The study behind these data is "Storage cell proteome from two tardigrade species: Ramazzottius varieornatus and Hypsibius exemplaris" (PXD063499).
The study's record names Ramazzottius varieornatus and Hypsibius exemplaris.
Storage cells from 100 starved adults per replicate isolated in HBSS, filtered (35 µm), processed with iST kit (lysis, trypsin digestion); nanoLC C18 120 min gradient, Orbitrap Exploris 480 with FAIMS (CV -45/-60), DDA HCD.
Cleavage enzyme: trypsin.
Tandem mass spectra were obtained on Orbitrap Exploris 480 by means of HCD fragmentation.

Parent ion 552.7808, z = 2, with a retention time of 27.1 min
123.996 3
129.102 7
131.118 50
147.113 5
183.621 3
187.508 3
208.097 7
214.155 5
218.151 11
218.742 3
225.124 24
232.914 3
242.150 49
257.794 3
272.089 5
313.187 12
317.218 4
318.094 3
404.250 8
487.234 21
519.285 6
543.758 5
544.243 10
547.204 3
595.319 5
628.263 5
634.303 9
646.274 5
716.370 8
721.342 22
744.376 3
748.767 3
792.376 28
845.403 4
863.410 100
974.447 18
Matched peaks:
- y1-H2O, 129.102
- y1, 147.113
- a2, 214.155
- y2, 218.151
- b2-NH3, 225.124
- b2, 242.150
- b3, 313.187
- y3, 317.218
- SDD internal, 318.094
- y4, 404.250
- y10-H2O^2, 487.234
- y5, 519.285
- y6, 634.303
- y7, 721.342
- y8, 792.376
- y9-H2O, 845.403
- y9, 863.410
- y10-NH3, 974.447
Sequence: LQAASDDSVAK
ID confidence: 99%
Modifications: none; Molecular formula: C45H77N13O19; Calculated monoisotopic mass: 1103.5459 Da; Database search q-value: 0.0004; Species: Hypsibius exemplaris; Residues whose order the peaks leave open: L1-Q2